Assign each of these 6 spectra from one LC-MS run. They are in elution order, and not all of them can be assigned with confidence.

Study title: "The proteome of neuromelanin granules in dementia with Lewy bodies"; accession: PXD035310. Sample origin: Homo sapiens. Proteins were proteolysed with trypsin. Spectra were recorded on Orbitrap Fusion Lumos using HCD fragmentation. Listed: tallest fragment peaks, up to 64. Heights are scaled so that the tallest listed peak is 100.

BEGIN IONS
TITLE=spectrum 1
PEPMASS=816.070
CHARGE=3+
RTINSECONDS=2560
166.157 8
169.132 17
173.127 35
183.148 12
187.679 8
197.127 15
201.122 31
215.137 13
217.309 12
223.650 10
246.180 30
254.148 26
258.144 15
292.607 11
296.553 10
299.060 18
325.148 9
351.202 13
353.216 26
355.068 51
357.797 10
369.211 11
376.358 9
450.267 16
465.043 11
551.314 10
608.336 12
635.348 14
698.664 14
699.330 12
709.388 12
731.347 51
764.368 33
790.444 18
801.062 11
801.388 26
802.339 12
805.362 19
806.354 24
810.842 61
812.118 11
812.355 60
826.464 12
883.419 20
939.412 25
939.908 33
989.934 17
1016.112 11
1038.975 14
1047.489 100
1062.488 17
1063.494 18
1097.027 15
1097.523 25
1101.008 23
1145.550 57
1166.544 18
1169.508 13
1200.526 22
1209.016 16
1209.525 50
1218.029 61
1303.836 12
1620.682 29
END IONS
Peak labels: y2 = 246.180 | y9 = 1062.488 | y13^2 = 731.347 | y18^2 = 1047.489 | y18^3 = 698.664 | y19^2 = 1097.027 | y20^2 = 1145.550 | b2 = 254.148 | b3 = 353.216 | b4 = 450.267 | b19^2 = 1101.008 | y18-17^2 = 1038.975 | y9 13C = 1063.494 | y19^2 13C = 1097.523
ID: [+57.0215]-VPVPEDKYTAQVDAEEKEDVK
Match probability: 35%
Runners-up: none of these (prob. 65%)

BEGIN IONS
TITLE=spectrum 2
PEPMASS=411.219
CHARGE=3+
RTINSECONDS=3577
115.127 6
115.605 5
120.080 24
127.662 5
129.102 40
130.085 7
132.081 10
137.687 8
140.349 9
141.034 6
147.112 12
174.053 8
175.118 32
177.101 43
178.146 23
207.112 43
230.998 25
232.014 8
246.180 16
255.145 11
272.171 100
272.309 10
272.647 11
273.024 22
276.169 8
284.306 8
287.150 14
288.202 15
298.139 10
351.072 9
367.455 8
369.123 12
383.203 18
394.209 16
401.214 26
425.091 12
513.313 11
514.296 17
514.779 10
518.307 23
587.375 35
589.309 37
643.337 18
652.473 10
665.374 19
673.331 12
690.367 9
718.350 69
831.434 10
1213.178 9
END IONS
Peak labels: y1 = 175.118 | y2 = 272.171 | y3 = 401.214 | y4 = 514.296 | y5 = 643.337 | b4 = 589.309 | b5 = 718.350 | b6 = 831.434 | y2-17 = 255.145 | y3-18 = 383.203 | b2-17 = 287.150 | imm F = 120.080
ID: FRID[+57.0215]ELEPR
Match probability: 50%
Runners-up: [+57.0215]-FRIDELEPR (prob. 10%); none of these (prob. 40%)

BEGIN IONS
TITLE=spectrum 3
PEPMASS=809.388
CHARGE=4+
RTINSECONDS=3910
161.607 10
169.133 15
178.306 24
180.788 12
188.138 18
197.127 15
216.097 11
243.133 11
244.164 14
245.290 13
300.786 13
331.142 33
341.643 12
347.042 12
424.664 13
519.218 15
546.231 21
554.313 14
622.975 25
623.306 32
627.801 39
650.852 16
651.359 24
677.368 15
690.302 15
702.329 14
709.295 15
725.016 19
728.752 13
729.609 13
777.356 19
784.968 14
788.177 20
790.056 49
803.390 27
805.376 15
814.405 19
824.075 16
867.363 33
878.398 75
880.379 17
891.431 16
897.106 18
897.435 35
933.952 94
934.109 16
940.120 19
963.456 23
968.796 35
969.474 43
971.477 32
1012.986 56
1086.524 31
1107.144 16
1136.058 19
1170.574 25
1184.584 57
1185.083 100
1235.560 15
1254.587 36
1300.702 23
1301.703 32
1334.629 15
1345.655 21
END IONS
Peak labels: y6 = 690.302 | y7 = 803.390 | y9 = 971.477 | y12 = 1254.587 | y12^2 = 627.801 | y18^2 = 933.952 | y18^3 = 622.975 | y19^2 = 969.474 | y20^2 = 1012.986 | y21^2 = 1086.524 | y22^2 = 1136.058 | y23^2 = 1184.584 | y23^3 = 790.056 | y26^3 = 897.106 | y28^3 = 968.796 | b2 = 331.142 | b4 = 546.231 | b5 = 709.295 | b7 = 867.363 | internal-PV-28 = 169.133 | internal-PV = 197.127 | internal-SQ = 216.097 | y18^3 13C = 623.306 | y26^3 13C = 897.435 | y23^2 13C = 1185.083
ID: [+57.0215]-LC[+57.0215]SQYGTPVFSAPGHALHPGEPALGEAEER
Match probability: 35%
Runners-up: none of these (prob. 65%)

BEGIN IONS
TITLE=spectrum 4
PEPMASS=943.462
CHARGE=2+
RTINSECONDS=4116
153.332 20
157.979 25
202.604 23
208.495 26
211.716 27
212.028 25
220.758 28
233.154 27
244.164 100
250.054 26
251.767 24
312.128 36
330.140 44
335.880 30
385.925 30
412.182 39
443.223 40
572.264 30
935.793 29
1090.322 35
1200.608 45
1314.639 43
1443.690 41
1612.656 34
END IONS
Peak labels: y2 = 244.164 | y10 = 1200.608 | y11 = 1314.639 | y12 = 1443.690 | b3 = 330.140 | b4 = 443.223 | b5 = 572.264 | b3-18 = 312.128
ID: [+57.0215]-ASNLENSTYDLYTIPK
Match probability: 40%
Runners-up: none of these (prob. 60%)

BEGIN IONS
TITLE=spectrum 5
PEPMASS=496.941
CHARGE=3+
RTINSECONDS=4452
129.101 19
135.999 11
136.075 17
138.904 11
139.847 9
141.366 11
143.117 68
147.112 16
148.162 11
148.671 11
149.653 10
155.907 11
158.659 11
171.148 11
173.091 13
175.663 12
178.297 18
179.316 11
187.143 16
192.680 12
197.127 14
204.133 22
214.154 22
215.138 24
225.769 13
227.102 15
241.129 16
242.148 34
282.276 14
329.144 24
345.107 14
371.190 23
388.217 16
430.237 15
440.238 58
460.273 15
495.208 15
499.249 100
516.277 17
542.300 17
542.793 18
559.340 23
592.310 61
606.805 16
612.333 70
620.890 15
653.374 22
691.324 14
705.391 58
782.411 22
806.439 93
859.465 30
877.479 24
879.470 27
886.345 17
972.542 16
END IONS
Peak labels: y1 = 147.112 | y5 = 592.310 | y6 = 705.391 | y7 = 806.439 | y8 = 877.479 | y12^3 = 440.238 | b2 = 242.148 | b3 = 371.190 | b4 = 499.249 | b5 = 612.333 | y1-18 = 129.101 | y8-18 = 859.465 | y8-18^2 = 430.237 | y9-18 = 972.542 | a1 = 143.117 | a2 = 214.154 | internal-AT = 173.091 | internal-TL-28 = 187.143 | internal-TL-18 = 197.127 | internal-TL = 215.138 | internal-AEQ = 329.144
ID: [+57.0215]-LAEQIATLC[+57.0215]ATLK
Match probability: 75%
Runners-up: none of these (prob. 25%)

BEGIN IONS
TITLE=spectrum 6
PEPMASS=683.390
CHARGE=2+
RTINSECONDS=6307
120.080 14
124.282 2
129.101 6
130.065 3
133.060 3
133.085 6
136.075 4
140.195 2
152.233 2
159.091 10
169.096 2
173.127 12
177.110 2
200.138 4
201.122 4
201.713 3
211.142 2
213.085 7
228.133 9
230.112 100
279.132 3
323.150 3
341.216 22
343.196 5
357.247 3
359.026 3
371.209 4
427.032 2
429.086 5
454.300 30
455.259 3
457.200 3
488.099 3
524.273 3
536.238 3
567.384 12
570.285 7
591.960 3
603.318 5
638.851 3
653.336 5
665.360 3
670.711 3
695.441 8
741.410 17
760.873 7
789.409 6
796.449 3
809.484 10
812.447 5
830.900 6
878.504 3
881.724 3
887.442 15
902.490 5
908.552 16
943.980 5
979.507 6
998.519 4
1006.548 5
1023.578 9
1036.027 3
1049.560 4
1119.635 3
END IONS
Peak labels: y1 = 133.060 | y2 = 230.112 | y3 = 343.196 | b2 = 228.133 | b3 = 341.216 | b4 = 454.300 | b5 = 567.384 | b6 = 695.441 | b7 = 809.484 | b8 = 908.552 | b9 = 1023.578 | y2-17 = 213.085 | b9-17 = 1006.548 | b10-17 = 1119.635 | a1 = 129.101 | a2 = 200.138 | internal-LP = 211.142 | internal-LQNV = 455.259 | internal-QNVD = 457.200
ID: [+57.0215]-VALILQNVDLPN
Match probability: 70%
Runners-up: none of these (prob. 30%)